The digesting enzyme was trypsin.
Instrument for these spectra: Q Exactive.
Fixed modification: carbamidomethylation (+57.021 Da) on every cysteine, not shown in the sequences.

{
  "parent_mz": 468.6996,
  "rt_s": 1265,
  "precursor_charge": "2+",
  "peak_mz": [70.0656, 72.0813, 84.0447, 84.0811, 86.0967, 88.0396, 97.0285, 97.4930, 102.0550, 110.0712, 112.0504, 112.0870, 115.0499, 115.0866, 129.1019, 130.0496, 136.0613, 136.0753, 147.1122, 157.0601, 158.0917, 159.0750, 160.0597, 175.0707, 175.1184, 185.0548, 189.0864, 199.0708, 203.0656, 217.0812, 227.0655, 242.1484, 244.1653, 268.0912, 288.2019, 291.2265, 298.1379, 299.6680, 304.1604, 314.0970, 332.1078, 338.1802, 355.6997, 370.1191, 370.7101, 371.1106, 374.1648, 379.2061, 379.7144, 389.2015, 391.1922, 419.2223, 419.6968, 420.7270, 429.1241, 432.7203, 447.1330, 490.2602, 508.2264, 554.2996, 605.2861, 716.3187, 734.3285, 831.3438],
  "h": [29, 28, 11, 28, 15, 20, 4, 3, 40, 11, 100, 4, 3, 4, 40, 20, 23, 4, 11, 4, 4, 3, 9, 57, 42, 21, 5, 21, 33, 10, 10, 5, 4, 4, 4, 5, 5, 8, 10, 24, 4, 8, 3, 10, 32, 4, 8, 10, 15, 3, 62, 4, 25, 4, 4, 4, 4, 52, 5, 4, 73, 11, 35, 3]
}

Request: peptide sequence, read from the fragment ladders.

Precursor m/z 468.6996, charge 2+, neutral mass 935.385 Da.

Here is the y series, read from the C-terminus and starting from water plus a proton (19.018):
y1 175.1184: +156.1006 = R
y2 304.1604: +129.0420 = E
y3 391.1922: +87.0318 = S
y4 490.2602: +99.0680 = V
y5 605.2861: +115.0259 = D
y6 734.3285: +129.0424 = E
Remainder from the last y ion to MH+: 202.06 = perhaps A + M, or D + S (order unknown)

b ions: N-terminus first, starting mass one proton (1.007):
b2 203.0656: +202.0583 = perhaps A + M, or D + S (order unknown)
b3 332.1078: +129.0422 = E
b4 447.1330: +115.0252 = D

From these steps alone: [202.0583 Da]EDVSER.

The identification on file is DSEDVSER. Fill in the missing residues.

202.0583: DS, 202.059 by calculation
Whole peptide: calculated 935.383 Da, measured 935.385.

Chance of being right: 99%
Fragment assignments:
605.29 y5
391.19 y3
175.07 a2
490.26 y4
175.12 y1
102.06 immonium E
734.33 y6
203.07 b2
72.08 immonium V
314.10 b3-H2O
185.05 b2-H2O
199.07 SE-H2O internal
88.04 a1
84.04 immonium E-H2O
716.32 y6-H2O
217.08 SE internal
304.16 y2
374.16 y3-NH3
189.09 SE-CO internal
112.09 immonium R-NH3
332.11 b3
447.13 b4
158.09 y1-NH3
429.12 b4-H2O